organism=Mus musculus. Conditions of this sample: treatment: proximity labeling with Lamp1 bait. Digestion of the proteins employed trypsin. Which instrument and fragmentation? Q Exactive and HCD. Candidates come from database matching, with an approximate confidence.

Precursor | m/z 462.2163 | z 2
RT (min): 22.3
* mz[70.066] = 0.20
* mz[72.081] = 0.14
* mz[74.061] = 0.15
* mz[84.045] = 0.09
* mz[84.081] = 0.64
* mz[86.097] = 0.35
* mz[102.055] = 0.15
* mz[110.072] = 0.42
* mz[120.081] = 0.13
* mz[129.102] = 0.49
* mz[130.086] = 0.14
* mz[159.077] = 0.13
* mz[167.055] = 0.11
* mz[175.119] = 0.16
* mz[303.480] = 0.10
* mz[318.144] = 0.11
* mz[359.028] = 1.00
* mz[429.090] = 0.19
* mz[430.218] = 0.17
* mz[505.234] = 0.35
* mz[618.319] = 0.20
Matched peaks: 175.119 y1 | 505.234 y4 | 618.319 y5 | 159.077 b2 | 74.061 a1 | 430.218 p-CH4SO++ | 84.045 imm E-H2O | 86.097 imm L/I | 102.055 imm E
Ranking:
- TGM[Oxidation]IESNR - 99%
Formula: C35H62N12O15S; Precursor mass error: +0.2 ppm; Share of listed intensity explained: 32%; Protein: Disks large homolog 3 (Dlg3, P70175); Residues the ladder does not order: T1-G2, E5-N7